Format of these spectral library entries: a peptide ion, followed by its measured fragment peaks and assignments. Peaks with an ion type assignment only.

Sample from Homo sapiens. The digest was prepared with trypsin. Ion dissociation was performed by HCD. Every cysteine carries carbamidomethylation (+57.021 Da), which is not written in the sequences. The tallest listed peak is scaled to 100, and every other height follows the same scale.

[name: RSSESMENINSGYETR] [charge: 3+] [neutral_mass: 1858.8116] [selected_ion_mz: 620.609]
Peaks
136.08(22) = imm Y|175.12(9) = y1|228.13(7) = internal NI
244.09(10) = internal EN|276.17(11) = y2|405.21(6) = y3
547.25(31) = b5|568.27(9) = y4|591.78(27) = y10(2+)
614.94(11) = precursor-17(3+)|625.29(37) = y5|678.29(47) = b6
712.32(40) = y6|807.33(42) = b7|809.34(27) = y7-17
826.37(100) = y7|921.37(92) = b8
Match confidence: 0.99